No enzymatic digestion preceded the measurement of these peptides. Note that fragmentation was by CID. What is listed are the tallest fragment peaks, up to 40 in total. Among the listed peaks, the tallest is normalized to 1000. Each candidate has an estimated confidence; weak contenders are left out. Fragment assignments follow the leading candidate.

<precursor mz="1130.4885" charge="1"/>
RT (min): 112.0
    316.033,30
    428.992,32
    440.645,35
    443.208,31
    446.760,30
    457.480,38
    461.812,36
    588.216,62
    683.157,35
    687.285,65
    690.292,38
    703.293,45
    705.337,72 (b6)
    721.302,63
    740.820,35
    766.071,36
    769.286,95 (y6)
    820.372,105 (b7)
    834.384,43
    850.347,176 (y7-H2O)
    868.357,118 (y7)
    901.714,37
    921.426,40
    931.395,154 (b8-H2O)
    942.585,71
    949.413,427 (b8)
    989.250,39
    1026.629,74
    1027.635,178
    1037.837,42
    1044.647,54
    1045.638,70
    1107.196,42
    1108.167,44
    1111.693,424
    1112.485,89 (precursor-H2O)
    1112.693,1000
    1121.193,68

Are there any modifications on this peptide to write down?
None.

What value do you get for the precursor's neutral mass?
1129.481 Da, from (m/z − 1.00728) × 1.

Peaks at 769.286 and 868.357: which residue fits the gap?
gap=99.071; residue=valine (V); residue mass=99.068

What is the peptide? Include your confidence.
{"YVVDLDDEY": "very high"}

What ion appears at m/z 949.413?
The peak at m/z 949.413 is b8: the first 8 residues (YVVDLDDE), charge 1+.

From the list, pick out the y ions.
y6 and y7.

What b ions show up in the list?
b6, b7 and b8.

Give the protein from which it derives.
Protein Red (IK, Q13123), residues 239 to 247.